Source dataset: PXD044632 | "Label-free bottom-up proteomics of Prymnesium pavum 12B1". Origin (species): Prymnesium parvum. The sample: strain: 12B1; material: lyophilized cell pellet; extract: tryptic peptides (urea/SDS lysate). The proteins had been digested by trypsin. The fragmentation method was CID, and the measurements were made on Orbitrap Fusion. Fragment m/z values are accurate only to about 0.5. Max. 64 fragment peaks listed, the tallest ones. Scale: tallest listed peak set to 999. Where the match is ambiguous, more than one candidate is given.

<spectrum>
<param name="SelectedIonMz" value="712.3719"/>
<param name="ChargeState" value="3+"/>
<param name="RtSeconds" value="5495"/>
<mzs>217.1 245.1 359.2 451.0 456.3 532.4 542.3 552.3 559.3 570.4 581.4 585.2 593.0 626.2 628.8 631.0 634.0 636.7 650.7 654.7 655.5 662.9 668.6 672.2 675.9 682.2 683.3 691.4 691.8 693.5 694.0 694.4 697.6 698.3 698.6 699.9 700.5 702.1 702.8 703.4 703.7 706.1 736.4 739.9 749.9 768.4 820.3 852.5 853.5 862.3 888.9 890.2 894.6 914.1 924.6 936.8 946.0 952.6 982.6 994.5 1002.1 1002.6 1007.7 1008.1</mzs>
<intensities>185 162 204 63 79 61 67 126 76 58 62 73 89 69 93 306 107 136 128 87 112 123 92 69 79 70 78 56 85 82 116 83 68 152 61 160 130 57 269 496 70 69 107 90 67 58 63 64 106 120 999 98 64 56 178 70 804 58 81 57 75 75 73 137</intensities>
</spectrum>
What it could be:
1. MLNPNSLTVC(cam)HGLIEPALR, probability 99%
PTMs: carbamidomethylation on C10
Formula: C92H155N27O27S2
Precursor mass error: -4.1 ppm
Explained intensity: 45%
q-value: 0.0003
Protein: glutamine--tRNA ligase (AB1Y20_008785, A0AB34ITD5)
Protein positions: 634-652
Ions assigned: a2 at 217.1, b2 at 245.1, y3 or b3 at 359.2, b5-H2O at 552.3, b5 at 570.4, y5 at 585.2, y17+++ at 631.0, b12++ at 662.9, y12++ at 683.3, y6 at 698.3, y13++ at 739.9, b8-H2O at 853.5, y16++ or b16++ at 888.9, b17++ at 924.6, y17++ at 946.0, y18++ at 1002.6